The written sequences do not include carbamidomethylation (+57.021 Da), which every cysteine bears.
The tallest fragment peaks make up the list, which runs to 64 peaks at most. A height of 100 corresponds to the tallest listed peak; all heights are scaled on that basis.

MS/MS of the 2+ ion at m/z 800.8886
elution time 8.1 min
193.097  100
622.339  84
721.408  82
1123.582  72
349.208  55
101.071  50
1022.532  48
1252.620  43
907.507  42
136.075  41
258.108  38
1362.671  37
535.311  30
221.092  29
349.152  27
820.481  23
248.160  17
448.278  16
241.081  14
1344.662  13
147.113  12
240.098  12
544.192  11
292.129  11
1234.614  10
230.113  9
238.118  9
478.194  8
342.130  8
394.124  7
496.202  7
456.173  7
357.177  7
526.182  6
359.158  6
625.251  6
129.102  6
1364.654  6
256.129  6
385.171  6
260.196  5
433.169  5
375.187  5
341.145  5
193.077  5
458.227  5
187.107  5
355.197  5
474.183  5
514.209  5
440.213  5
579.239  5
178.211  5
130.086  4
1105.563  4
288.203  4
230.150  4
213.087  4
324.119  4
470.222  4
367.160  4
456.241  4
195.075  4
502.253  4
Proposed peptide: GYQETDSVVSSVTTK
How sure: 99%
Elemental formula: C67H109N17O28; Mass error: -0.1 ppm; Explained intensity: 84%; Bond coverage: 13 of 14; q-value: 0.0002; Precursor neutral mass: 1599.763 Da; Residues whose order the peaks leave open: G1-Y2
Peak annotations: y1 at 147.113, y2 at 248.160, y3 at 349.208, y4 at 448.278, y5 at 535.311, y6 at 622.339, y7 at 721.408, y8 at 820.481, y9 at 907.507, y10 at 1022.532, y11 at 1123.582, y12 at 1252.620, b2 at 221.092, b3 at 349.152, b4 at 478.194, b5 at 579.239, y1-H2O at 129.102, y1-NH3 at 130.086, y2-H2O at 230.150, y11-H2O at 1105.563, y12-H2O at 1234.614, y13-H2O at 1362.671, a2 at 193.097, internal SV at 187.107, internal QE-CO at 230.113, internal QE-H2O at 240.098, internal QE at 258.108, internal YQ at 292.129, internal QET-H2O at 341.145, internal QET at 359.158, internal SSVT at 375.187, internal QETD at 474.183, imm(Q) at 101.071, imm(Y) at 136.075

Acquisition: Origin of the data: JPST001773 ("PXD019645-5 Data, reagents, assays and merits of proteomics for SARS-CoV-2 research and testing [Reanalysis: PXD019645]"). Protein digestion was performed with trypsin. The spectra were recorded on Orbitrap Fusion Lumos.